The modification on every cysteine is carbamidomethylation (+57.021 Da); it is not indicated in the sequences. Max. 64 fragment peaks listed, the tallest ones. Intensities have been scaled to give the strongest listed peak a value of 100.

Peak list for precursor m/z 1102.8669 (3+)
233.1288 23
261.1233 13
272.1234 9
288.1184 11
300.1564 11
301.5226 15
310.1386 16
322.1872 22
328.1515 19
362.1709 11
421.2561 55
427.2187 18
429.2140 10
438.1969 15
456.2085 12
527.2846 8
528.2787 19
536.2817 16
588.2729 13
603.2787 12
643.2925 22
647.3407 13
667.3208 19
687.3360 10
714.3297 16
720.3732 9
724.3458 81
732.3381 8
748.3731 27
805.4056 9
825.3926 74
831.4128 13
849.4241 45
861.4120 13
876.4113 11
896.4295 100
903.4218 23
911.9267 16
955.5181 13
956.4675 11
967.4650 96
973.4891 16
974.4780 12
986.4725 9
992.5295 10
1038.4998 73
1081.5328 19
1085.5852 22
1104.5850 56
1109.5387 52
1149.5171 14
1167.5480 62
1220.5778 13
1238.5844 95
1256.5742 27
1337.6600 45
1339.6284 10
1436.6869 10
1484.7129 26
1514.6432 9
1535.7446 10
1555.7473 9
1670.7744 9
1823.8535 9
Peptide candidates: {"GRNTVGYTPYPTEVTDAFVAEAAATGMDVFR": "confident"}
Modifications: none
Chemical formula: C146H220N38O48S
Monoisotopic mass: 3305.5663 Da
Error: +3.8 ppm
Bonds covered: 22 of 30
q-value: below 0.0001
Protein: Pyruvate carboxylase (OGH68_01335, A0ABY6HZW2)
Location: 607-637
Observed mass: 3305.579 Da
Peak identities: [(322.19, "y2"), (421.26, "y3"), (536.28, "y4"), (667.32, "y5"), (724.35, "y6"), (825.39, "y7"), (896.43, "y8"), (967.47, "y9"), (1038.50, "y10"), (1167.55, "y11"), (1238.58, "y12"), (1337.66, "y13"), (1484.71, "y14"), (1555.75, "y15"), (1670.77, "y16"), (429.21, "b4"), (528.28, "b5"), (748.37, "b7"), (849.42, "b8"), (1109.54, "b10"), (1436.69, "b13"), (1535.74, "b14"), (876.41, "b16(2+)"), (911.93, "b17(2+)"), (1149.52, "y11-18"), (1220.58, "y12-18"), (831.41, "b8-18"), (903.42, "b17-17(2+)"), (720.37, "a7"), (233.13, "int PY-28"), (261.12, "int PY"), (272.12, "int AEA"), (288.12, "int TDA"), (300.16, "int VAE"), (310.14, "int PTE-18"), (328.15, "int PTE"), (362.17, "int YTP"), (427.22, "int PTEV"), (643.29, "int PTEVTD"), (687.34, "int PYPTEV")]

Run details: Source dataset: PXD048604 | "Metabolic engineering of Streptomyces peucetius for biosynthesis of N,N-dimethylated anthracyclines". The analysed material came from Streptomyces peucetius subsp. caesius. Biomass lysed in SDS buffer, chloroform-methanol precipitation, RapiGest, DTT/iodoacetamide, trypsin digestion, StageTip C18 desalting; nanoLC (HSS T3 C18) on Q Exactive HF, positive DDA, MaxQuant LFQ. Enzymatic digestion was performed using trypsin. Instrument: Q Exactive HF; fragmentation: HCD.